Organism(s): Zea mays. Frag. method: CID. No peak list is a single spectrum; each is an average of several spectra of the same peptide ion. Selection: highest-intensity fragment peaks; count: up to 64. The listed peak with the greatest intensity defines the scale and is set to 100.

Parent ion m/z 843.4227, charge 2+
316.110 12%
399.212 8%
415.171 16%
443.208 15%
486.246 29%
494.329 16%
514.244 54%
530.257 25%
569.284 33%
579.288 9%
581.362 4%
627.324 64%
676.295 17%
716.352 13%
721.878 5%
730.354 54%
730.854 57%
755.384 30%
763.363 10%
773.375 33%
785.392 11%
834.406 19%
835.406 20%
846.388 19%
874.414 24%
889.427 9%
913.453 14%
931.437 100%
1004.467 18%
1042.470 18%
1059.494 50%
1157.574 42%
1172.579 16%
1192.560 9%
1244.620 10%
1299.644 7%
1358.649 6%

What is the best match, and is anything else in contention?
{"VVEDALQGTGFSFTSK": 0.99}

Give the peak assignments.
316.11 is int. EDA; 415.17 is int. VEDA; 443.21 is b4; 486.25 is a5; 514.24 is b5; 530.26 is y10²⁺; 569.28 is y5; 627.32 is b6; 716.35 is y6; 755.38 is b7; 773.38 is y7; 834.41 is precursor-H2O²⁺; 874.41 is y8; 913.45 is b9; 931.44 is y9; 1042.47 is y10-NH3; 1059.49 is y10; 1172.58 is y11; 1358.65 is y13

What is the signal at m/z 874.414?
The peak at m/z 874.414 is assigned to y8, which represents the last 8 residues (TGFSFTSK), charge 1+.